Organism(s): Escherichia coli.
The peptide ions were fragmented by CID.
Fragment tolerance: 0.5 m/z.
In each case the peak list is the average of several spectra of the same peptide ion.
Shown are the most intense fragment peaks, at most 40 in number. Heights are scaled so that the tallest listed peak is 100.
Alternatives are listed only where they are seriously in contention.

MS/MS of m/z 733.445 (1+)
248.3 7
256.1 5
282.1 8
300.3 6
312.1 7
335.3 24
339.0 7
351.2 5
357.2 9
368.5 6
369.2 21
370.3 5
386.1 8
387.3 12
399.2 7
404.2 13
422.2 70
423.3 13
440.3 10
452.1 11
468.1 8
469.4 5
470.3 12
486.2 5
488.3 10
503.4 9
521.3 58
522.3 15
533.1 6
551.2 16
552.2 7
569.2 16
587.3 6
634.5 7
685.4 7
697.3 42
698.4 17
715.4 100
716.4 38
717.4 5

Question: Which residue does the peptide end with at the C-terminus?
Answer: Lysine [K].

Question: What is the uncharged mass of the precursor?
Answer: 732.438 Da. Working: subtract the proton mass 1.00728 from the m/z, then multiply by 1.

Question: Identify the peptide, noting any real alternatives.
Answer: VLVSSTK 99%

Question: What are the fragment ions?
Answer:
ion	m/z
y3	335.3
y4-H2O	404.2
y4	422.2
y4 isotope	423.3
b5-H2O	468.1
y5-H2O	503.4
y5	521.3
y5 isotope	522.3
b6-H2O	569.2
parent-H2O	715.4

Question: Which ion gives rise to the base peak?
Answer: m/z 715.4 represents parent-H2O, namely the whole peptide after loss of water.